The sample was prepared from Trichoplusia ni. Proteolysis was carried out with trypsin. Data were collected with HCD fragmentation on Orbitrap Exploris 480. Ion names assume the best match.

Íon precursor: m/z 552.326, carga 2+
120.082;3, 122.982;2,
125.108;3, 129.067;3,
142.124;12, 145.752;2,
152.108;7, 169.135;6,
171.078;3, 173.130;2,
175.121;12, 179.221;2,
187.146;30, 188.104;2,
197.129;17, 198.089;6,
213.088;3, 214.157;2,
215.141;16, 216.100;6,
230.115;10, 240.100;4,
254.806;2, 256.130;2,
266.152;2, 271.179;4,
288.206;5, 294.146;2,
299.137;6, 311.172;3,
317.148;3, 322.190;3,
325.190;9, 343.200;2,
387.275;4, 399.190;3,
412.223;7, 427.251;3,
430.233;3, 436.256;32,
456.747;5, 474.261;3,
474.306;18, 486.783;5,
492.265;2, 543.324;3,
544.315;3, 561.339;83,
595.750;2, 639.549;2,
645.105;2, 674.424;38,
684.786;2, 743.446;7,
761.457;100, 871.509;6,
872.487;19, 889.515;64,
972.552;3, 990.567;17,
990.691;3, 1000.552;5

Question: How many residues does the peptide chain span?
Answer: A total of 10 residues.

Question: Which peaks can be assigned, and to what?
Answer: y1 +R at 175.121 | y2 +L at 288.206 | y3 +V at 387.275 | y4 +S at 474.306 | y5 +S at 561.339 | y6 +I at 674.424 | y7 +S at 761.457 | y8 +Q at 889.515 | y9 +T at 990.567 | b2 +LT at 215.141 | b3 +Q at 343.200 | b4 +S at 430.233 | b5 +I at 543.324 | y2-NH3 at 271.179 | y5-NH3 at 544.315 | y7-H2O at 743.446 | y8-H2O at 871.509 | y8-NH3 at 872.487 | y8-H2O^2 at 436.256 | y9-H2O at 972.552 | y9-H2O^2 at 486.783 | b2-H2O at 197.129 | b3-H2O at 325.190 | b4-H2O at 412.223 | a2 at 187.146 | int(QS-CO) at 188.104 | int(QS-H2O) at 198.089 | int(QS) at 216.100 | int(TQ) at 230.115 | int(TQS-H2O) at 299.137 | int(TQS) at 317.148

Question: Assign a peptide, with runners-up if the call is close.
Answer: LTQSISSVLR
Probability: 99%

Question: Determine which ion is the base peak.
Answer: The signal at m/z 761.457 is annotated y7: the last 7 residues (SISSVLR), charge 1+.

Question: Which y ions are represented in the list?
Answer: y1, y2, y3, y4, y5, y6, y7, y8 and y9.

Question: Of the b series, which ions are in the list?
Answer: b2, b3, b4 and b5.

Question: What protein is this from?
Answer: Eukaryotic translation initiation factor 4 gamma 3 isoform X1 (LOC113495640, A0A7E5VPR5), residues 717 to 726.